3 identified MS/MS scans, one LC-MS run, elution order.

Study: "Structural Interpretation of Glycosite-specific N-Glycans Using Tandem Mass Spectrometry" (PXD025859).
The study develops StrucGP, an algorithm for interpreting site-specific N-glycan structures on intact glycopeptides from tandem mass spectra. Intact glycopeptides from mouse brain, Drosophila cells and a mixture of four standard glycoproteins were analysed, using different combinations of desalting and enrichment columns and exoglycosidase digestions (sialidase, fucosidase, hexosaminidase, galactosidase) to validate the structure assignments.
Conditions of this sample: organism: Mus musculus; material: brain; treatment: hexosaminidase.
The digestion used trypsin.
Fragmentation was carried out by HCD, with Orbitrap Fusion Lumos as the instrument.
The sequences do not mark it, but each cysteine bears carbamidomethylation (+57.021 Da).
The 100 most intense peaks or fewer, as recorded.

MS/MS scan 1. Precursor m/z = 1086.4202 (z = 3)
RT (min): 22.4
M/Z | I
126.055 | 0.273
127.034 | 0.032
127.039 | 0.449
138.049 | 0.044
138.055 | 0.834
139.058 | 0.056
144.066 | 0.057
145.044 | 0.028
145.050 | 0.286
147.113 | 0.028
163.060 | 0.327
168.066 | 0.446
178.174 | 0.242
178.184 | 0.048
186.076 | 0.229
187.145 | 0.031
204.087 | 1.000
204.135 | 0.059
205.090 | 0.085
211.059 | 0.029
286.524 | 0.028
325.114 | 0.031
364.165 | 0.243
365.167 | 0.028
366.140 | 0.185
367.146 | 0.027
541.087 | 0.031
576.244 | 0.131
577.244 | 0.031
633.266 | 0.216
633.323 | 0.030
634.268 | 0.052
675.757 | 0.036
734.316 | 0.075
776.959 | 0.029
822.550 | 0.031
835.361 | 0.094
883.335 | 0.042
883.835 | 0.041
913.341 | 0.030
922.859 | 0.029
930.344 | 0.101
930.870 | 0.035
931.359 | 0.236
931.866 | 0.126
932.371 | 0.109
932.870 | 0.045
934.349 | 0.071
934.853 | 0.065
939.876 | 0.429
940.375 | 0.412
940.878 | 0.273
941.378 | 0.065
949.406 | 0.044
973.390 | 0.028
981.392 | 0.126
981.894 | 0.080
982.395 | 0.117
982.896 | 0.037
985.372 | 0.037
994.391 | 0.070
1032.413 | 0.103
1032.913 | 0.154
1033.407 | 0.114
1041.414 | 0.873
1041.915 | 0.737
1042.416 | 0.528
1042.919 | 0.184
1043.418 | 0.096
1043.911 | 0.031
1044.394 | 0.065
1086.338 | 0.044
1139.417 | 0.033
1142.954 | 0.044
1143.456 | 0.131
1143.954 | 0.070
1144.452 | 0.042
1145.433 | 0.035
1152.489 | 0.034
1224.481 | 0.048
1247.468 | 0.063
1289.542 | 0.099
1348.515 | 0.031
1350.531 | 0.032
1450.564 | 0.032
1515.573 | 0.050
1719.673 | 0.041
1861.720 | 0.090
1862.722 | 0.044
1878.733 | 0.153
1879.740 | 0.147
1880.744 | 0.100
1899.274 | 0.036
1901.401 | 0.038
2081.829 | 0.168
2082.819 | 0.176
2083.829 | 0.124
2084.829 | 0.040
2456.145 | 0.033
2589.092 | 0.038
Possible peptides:
  LTCECEHNTTGPDCGK, glycosylated (about 1379 Da of glycan, composition uncertain) (90%)
Annotated peaks:
138.055 → ox HexNAc fragment
139.058 → ox HexNAc fragment iso1
144.066 → ox HexNAc fragment
147.113 → y1
168.066 → ox HexNAc-2H2O
186.076 → ox HexNAc-H2O
187.145 → a2
204.087 → ox HexNAc
204.135 → y2
205.090 → ox HexNAc iso1
364.165 → y3
365.167 → y3 iso1
366.140 → ox HexHexNAc
367.146 → ox HexHexNAc iso1
576.244 → y5
577.244 → y5 iso1
633.266 → y6
634.268 → y6 iso1
734.316 → y7
835.361 → y8
883.335 → y15^2
883.835 → y15^2 iso1
930.344 → b7
939.876 → Y0^2
940.375 → Y0^2 iso1
940.878 → Y0^2 iso2
941.378 → Y0^2 iso3
949.406 → y9
1041.414 → Y1^2
1041.915 → Y1^2 iso1
1042.416 → Y1^2 iso2
1042.919 → Y1^2 iso3
1044.394 → b8
1142.954 → Y2^2
1145.433 → b9
1515.573 → b13
1878.733 → Y0
1879.740 → Y0 iso1
1880.744 → Y0 iso2
2081.829 → Y1
2082.819 → Y1 iso1
2083.829 → Y1 iso2
2084.829 → Y1 iso3

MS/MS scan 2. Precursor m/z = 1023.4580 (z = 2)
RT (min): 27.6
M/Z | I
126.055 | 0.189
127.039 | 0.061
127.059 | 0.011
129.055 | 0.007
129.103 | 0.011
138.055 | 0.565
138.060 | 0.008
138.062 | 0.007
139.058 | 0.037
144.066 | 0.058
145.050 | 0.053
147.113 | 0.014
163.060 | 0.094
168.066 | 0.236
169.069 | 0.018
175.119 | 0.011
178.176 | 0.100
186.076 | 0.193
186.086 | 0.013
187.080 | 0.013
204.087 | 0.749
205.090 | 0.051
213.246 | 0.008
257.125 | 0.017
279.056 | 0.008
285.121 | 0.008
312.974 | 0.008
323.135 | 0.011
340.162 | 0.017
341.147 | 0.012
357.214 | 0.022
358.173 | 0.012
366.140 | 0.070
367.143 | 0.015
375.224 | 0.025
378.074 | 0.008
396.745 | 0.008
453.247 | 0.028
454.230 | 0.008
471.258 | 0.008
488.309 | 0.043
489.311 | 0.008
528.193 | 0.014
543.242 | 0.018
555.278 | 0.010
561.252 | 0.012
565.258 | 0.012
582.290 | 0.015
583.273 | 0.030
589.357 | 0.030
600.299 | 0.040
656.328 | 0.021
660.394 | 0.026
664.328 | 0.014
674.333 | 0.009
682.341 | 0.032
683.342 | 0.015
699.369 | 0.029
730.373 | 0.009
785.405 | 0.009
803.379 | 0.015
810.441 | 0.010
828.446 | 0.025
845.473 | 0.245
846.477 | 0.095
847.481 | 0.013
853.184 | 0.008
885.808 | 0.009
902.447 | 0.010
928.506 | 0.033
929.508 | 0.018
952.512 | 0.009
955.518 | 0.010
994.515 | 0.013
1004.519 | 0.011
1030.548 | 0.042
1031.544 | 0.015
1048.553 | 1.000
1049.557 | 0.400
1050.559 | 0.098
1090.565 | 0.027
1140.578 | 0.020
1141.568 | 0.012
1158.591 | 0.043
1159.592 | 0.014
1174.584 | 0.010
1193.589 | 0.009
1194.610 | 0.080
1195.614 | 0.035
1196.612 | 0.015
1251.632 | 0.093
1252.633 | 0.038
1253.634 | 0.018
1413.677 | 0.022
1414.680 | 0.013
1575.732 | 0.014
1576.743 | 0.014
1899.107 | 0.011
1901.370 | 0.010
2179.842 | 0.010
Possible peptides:
  AN[+1200.4280]ATIEVK (90%)
Precursor mass error: +3.9 ppm
Annotated peaks:
129.103 → y1-H2O
138.055 → ox HexNAc fragment
139.058 → ox HexNAc fragment iso1
144.066 → ox HexNAc fragment
147.113 → y1
168.066 → ox HexNAc-2H2O
169.069 → ox HexNAc-2H2O iso1
186.076 → ox HexNAc-H2O
186.086 → b2
187.080 → ox HexNAc-H2O iso1
204.087 → ox HexNAc
205.090 → ox HexNAc iso1
257.125 → b3
340.162 → b4-H2O
341.147 → b4-NH3
357.214 → y3-H2O
358.173 → b4
366.140 → ox HexHexNAc
367.143 → ox HexHexNAc iso1
375.224 → y3
453.247 → b5-H2O
488.309 → y4
489.311 → y4 iso1
528.193 → ox Hex2HexNAc
582.290 → b6-H2O
583.273 → b6-NH3
589.357 → y5
600.299 → b6
660.394 → y6
682.341 → b7-NH3
683.342 → b7-NH3 iso1
699.369 → b7
845.473 → Y0
846.477 → Y0 iso1
847.481 → Y0 iso2
1048.553 → Y1
1049.557 → Y1 iso1
1050.559 → Y1 iso2
1194.610 → Y1+Fuc
1195.614 → Y1+Fuc iso1
1196.612 → Y1+Fuc iso2
1251.632 → Y2
1252.633 → Y2 iso1
1253.634 → Y2 iso2
1413.677 → Y3
1414.680 → Y3 iso1
1575.732 → Y4
1576.743 → Y4 iso1

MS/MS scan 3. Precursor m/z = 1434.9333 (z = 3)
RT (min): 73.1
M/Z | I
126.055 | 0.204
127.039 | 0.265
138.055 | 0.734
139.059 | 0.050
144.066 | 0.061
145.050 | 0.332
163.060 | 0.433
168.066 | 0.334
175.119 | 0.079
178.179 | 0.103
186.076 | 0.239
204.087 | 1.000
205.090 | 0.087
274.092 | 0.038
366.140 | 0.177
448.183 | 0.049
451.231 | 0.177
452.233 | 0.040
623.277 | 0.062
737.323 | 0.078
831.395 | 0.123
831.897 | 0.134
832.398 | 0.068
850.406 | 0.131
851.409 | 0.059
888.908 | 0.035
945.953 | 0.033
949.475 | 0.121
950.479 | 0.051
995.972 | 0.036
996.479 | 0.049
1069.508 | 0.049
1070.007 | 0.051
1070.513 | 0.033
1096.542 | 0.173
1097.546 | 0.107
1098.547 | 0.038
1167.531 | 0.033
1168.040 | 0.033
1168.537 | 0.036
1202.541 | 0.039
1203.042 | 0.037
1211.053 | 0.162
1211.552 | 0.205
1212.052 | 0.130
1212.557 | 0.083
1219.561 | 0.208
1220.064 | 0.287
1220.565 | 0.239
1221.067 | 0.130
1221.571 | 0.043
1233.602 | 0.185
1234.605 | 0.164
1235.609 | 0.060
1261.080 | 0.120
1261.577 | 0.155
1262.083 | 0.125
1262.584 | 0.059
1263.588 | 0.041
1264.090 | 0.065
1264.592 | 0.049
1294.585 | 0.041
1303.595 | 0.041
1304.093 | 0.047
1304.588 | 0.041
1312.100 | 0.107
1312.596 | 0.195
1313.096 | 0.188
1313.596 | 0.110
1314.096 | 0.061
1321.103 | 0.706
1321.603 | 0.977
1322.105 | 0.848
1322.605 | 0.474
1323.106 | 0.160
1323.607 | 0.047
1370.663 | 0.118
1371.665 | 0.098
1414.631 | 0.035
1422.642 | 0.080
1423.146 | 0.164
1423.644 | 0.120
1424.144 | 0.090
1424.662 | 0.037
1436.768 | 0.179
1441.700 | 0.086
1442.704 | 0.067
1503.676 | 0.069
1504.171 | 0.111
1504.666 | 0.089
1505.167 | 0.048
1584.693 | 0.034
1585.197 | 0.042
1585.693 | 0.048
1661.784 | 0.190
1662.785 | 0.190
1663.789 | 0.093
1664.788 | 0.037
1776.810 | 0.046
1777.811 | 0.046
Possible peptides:
  DANFTLDGYAHHFVLNGDFER plus an N-glycan near 1865 Da; its composition is open (90%)
Annotated peaks:
138.055 → ox HexNAc fragment
139.059 → ox HexNAc fragment iso1
144.066 → ox HexNAc fragment
168.066 → ox HexNAc-2H2O
175.119 → y1
186.076 → ox HexNAc-H2O
204.087 → ox HexNAc
205.090 → ox HexNAc iso1
366.140 → ox HexHexNAc
448.183 → b4
451.231 → y3
452.233 → y3 iso1
623.277 → y5
737.323 → y6
831.395 → y14^2
831.897 → y14^2 iso1
832.398 → y14^2 iso2
850.406 → y7
851.409 → y7 iso1
888.908 → y15^2
949.475 → y8
950.479 → y8 iso1
995.972 → y17^2
996.479 → y17^2 iso1
1069.508 → y18^2
1070.007 → y18^2 iso1
1070.513 → y18^2 iso2
1096.542 → y9
1097.546 → y9 iso1
1098.547 → y9 iso2
1219.561 → Y0^2
1220.064 → Y0^2 iso1
1220.565 → Y0^2 iso2
1221.067 → Y0^2 iso3
1233.602 → y10
1234.605 → y10 iso1
1235.609 → y10 iso2
1321.103 → Y1^2
1321.603 → Y1^2 iso1
1322.105 → Y1^2 iso2
1322.605 → Y1^2 iso3
1370.663 → y11
1371.665 → y11 iso1
1422.642 → Y2^2
1423.146 → Y2^2 iso1
1423.644 → Y2^2 iso2
1424.144 → Y2^2 iso3
1441.700 → y12
1442.704 → y12 iso1
1503.676 → Y3^2
1504.171 → Y3^2 iso1
1504.666 → Y3^2 iso2
1505.167 → Y3^2 iso3
1584.693 → Y4^2
1585.197 → Y4^2 iso1
1585.693 → Y4^2 iso2
1661.784 → y14
1662.785 → y14 iso1
1663.789 → y14 iso2
1664.788 → y14 iso3
1776.810 → y15
1777.811 → y15 iso1